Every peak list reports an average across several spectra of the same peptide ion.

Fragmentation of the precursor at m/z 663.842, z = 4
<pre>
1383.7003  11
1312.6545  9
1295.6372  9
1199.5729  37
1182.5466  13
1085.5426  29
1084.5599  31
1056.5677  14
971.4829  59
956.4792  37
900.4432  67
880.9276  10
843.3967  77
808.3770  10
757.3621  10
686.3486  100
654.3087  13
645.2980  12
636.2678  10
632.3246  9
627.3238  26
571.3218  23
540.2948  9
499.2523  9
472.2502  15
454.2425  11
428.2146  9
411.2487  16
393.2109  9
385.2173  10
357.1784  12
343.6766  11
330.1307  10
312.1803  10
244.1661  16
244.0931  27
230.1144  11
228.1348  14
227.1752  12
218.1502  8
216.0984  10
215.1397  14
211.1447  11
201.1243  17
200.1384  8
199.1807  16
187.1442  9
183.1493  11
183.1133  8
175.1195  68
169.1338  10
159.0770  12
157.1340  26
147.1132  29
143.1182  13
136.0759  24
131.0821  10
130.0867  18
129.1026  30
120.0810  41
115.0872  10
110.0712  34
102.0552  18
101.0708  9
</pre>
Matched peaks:
102.0552 → Imm-E
110.0712 → Imm-H
175.1195 → y1
183.1133 → internal-IS-18
199.1807 → internal-LL-28
201.1243 → internal-IS
227.1752 → internal-LL
312.1803 → y2
330.1307 → internal-DVD
343.6766 → b6^2
385.2173 → b3
393.2109 → b7^2
411.2487 → y3
454.2425 → b4-18
472.2502 → b4
540.2948 → y4
571.3218 → b5
627.3238 → y5
686.3486 → b6
843.3967 → y7
900.4432 → b8
956.4792 → y8
971.4829 → b9
1056.5677 → a10
1084.5599 → b10
1085.5426 → y9
1182.5466 → y10-18
1295.6372 → y11-18
Assignment: REVSVDVDALLAAIN[+0.9840]EISESEVHR (near certain, 99%)
Theoretical neutral mass: 2651.3402 Da; Matched intensity: 59%; Backbone bonds with an ion: 16 of 23; Order not shown by the fragments: R1-V3, L11-N15, S18-E19

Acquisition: Sample: Escherichia coli. Note that fragmentation was by HCD.